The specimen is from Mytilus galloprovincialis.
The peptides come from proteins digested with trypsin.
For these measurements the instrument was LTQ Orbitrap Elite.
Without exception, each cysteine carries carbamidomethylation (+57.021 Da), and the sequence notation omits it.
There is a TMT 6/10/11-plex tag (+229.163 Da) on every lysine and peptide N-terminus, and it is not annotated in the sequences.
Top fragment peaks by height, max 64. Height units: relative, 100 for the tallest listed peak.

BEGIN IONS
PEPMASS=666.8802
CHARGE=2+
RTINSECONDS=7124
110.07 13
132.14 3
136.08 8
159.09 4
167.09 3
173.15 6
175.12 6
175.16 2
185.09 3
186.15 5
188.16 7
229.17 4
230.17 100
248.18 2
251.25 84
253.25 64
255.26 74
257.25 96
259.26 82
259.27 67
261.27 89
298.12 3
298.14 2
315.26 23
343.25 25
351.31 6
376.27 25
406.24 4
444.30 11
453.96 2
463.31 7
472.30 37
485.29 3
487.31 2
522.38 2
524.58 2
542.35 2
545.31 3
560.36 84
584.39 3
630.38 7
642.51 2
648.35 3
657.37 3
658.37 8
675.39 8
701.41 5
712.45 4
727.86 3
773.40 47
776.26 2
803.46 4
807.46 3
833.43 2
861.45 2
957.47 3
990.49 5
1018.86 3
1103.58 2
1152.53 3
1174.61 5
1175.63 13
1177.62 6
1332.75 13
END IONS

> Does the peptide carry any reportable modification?
Negative.

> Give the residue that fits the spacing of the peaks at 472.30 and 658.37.
The residue matching the gap of 186.07 is tryptophan (W), residue mass 186.08.

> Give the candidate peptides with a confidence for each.
LEWDPSK
ID confidence: 0.99
Alternatives: none close

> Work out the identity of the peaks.
376.27: y1 +K, 463.31: y2 +S, 560.36: y3 +P, 675.39: y4 +D, 343.25: b1 +L, 472.30: b2 +E, 658.37: b3 +W, 773.40: b4 +D, 542.35: y3-H2O, 657.37: y4-H2O, 315.26: a1, 444.30: a2, 630.38: a3, 1332.75: p, 159.09: imm W, 230.17: cleaved tag